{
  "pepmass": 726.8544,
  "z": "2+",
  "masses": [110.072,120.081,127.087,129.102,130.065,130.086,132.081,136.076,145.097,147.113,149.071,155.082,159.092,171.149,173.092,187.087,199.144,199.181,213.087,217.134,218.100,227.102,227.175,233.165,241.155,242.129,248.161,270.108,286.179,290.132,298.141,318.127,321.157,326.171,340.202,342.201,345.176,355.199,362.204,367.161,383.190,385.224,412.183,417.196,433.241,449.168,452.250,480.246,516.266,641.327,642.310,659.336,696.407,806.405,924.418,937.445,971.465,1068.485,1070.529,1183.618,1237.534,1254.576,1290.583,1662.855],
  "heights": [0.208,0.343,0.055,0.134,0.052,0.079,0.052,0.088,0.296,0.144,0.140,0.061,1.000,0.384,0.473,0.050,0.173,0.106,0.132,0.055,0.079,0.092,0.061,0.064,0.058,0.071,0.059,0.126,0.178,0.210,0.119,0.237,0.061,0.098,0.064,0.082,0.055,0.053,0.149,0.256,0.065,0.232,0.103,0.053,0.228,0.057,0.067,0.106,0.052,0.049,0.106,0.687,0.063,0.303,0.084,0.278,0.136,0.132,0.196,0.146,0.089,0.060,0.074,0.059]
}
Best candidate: VVWMMFPEANTK
Match confidence: near certain, 99%
Mods: none; Calculated monoisotopic mass: 1451.6941 Da; Mass error: +0.1 ppm; Cleavages seen: 9 of 11; Protein: N-like protein (A0A2L1K0W3); Residues: 204-215; Measured neutral mass: 1451.694 Da; Residues the ladder does not order: P7-E8
Peak identities: {"imm(F)": 120.08, "y1-H2O": 129.10, "y1-NH3": 130.09, "y1": 147.11, "imm(W)": 159.09, "a2": 171.15, "b2": 199.14, "internal PE": 227.10, "y2": 248.16, "internal WM-CO": 290.13, "internal PEA": 298.14, "internal WM": 318.13, "y3-NH3": 345.18, "y3": 362.20, "b3": 385.22, "internal PEAN": 412.18, "internal VWM": 417.20, "y4": 433.24, "internal WMM": 449.17, "b4": 516.27, "y6-H2O": 641.33, "y6-NH3": 642.31, "y6": 659.34, "y7": 806.41, "y8": 937.45, "y9": 1068.49, "y10-NH3": 1237.53, "y10": 1254.58}

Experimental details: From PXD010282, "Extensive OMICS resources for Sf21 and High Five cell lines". Organisms in this study: Spodoptera frugiperda and Trichoplusia ni. Sample details: strain: Sf21; material: cells; extract: tryptic peptides, high pH reversed-phase prefractionated; method: MaxQuant Andromeda peak list, HCD FTMS. Proteins were cut into peptides with trypsin. Note that fragments of known charge are reported as if singly charged.